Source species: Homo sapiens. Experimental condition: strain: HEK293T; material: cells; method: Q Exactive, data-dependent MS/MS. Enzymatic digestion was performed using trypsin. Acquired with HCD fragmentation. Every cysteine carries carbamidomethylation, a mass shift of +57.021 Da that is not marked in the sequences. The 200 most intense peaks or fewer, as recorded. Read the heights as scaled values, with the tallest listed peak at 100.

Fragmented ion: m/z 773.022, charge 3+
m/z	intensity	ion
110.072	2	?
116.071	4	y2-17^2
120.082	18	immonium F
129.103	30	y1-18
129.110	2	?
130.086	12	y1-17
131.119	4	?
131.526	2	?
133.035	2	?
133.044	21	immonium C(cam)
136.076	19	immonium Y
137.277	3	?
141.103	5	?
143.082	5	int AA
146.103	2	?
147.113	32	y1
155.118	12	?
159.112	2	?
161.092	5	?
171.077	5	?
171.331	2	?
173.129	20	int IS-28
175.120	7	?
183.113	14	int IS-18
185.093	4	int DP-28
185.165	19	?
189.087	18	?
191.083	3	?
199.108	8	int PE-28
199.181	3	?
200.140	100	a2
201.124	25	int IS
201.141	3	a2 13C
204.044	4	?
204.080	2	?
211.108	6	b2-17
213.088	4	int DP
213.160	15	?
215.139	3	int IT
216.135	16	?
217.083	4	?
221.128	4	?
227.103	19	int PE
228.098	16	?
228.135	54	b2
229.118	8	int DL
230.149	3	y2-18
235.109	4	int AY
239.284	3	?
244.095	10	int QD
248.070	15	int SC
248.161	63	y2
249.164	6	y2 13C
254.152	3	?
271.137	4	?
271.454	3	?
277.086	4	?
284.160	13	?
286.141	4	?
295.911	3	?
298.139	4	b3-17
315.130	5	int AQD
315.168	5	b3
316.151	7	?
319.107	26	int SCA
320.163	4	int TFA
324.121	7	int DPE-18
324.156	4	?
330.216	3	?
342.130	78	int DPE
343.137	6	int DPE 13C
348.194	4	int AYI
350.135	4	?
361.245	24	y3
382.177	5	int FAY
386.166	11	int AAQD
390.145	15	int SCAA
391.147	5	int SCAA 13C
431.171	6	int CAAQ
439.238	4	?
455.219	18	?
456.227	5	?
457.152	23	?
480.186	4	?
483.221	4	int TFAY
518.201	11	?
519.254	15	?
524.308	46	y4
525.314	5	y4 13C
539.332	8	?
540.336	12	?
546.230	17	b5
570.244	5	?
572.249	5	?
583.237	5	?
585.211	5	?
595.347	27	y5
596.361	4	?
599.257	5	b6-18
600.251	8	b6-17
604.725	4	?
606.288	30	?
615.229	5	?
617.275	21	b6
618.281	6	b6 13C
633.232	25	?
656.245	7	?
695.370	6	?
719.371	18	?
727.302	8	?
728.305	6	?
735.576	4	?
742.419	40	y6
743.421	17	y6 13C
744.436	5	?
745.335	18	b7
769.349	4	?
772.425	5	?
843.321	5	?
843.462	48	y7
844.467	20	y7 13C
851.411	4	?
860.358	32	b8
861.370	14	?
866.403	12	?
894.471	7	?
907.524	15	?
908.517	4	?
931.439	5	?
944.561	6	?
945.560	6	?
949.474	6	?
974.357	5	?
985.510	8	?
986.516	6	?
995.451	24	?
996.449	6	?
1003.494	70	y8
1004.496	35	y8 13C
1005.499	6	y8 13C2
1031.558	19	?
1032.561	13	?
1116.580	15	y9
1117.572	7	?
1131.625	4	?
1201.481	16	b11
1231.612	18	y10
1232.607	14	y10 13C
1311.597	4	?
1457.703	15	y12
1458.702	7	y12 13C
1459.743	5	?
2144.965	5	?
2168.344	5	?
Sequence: NISCAAQDPEDLCTFAYITK (99%)
Modifications: only the fixed ones
Intensity explained: 65%
Taxon: Homo sapiens
Precursor neutral mass: 2316.044 Da